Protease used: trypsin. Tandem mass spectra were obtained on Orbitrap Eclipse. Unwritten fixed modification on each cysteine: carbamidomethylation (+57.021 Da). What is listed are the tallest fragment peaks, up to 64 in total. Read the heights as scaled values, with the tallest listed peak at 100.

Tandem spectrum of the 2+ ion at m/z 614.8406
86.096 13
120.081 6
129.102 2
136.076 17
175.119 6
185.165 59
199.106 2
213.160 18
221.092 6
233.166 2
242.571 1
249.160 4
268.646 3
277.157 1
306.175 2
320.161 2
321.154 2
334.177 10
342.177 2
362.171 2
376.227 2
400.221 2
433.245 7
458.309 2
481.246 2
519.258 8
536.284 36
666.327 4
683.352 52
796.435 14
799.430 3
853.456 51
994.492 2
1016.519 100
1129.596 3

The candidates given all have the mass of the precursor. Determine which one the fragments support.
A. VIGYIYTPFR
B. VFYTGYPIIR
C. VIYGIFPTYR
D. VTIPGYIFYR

The peptide is VIYGIFPTYR (C). Matching b and y ions: 8 for A, 2 for B, 11 for C and 2 for D.

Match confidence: confident
Assigned peaks:
m/z 86.10: imm L/I
m/z 120.08: imm F
m/z 136.08: imm Y
m/z 175.12: y1
m/z 185.17: a2
m/z 199.11: int(PT)
m/z 213.16: b2
m/z 221.09: int(YG)
m/z 249.16: int(IY-CO)
m/z 277.16: int(IY)
m/z 321.15: y2-NH3
m/z 334.18: int(IYG)
m/z 342.18: y5^2
m/z 362.17: int(PTY)
m/z 376.23: b3
m/z 433.25: b4
m/z 481.25: int(YGIF)
m/z 519.26: y4-NH3
m/z 536.28: y4
m/z 666.33: y5-NH3
m/z 683.35: y5
m/z 796.44: y6
m/z 853.46: y7
m/z 1016.52: y8
m/z 1129.60: y9